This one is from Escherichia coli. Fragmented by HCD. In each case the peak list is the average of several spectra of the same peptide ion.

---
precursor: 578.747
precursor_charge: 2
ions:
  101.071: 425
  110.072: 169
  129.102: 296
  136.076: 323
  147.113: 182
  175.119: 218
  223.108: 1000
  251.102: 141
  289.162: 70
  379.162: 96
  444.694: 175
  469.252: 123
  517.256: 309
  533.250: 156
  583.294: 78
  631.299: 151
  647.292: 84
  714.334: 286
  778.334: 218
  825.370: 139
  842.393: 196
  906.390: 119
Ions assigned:
175.119 → y1 +R
289.162 → y2 +N
517.256 → y4 +PM
631.299 → y5 +N
778.334 → y6 +M[Oxidation]
906.390 → y7 +Q
251.102 → b2 +SY
379.162 → b3 +Q
714.334 → y6-CH4SO
842.393 → y7-CH4SO
223.108 → a2
101.071 → imm(Q)
136.076 → imm(Y)
Match: SYQM[Oxidation]NPMNR (0.50) / SYQMNPM[Oxidation]NR (0.50)
The doubt is over which residue is modified.
Organism: Escherichia coli